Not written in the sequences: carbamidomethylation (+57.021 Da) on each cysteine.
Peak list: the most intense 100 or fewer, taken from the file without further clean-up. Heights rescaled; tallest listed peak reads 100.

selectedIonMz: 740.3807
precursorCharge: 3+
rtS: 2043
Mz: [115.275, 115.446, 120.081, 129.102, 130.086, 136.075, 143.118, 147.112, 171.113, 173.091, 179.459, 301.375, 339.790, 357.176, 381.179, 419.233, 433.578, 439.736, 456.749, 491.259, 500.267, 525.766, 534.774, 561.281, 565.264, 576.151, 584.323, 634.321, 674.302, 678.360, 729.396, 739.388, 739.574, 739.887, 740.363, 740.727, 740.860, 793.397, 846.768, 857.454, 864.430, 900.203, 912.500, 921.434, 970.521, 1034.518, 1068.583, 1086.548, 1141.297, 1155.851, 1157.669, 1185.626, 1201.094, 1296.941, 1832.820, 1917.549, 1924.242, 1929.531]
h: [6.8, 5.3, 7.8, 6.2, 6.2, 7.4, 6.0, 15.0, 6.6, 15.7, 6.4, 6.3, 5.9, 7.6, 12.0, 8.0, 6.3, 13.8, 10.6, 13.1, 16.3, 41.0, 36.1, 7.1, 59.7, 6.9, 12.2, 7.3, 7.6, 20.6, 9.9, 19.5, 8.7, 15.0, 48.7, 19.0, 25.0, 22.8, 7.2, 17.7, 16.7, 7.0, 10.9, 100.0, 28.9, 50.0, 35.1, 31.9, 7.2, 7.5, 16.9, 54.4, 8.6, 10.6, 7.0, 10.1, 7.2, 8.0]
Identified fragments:
147.11 y1
381.18 y3
565.26 y5
678.36 y6
864.43 y8
921.43 y9
1034.52 y10
173.09 b2
912.50 b9
456.75 b9^2
500.27 b10^2
1086.55 b11
1185.63 b12
129.10 y1-H2O
130.09 y1-NH3
970.52 y10-CH4SO
491.26 b10-H2O^2
534.77 b11-H2O^2
143.12 internal LG-CO
171.11 internal LG
357.18 internal LGAD
Best match: ATPRLASTNSSVLGADLPSSM(ox)K
Estimated confidence: almost certain
PTMs: oxidation on M21
Molecular formula: C92H159N27O34S
Monoisotopic mass: 2218.1263 Da
Precursor mass error: -2.7 ppm

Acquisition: The sample was obtained from Homo sapiens. Cleavage enzyme: trypsin. Frag. method: HCD.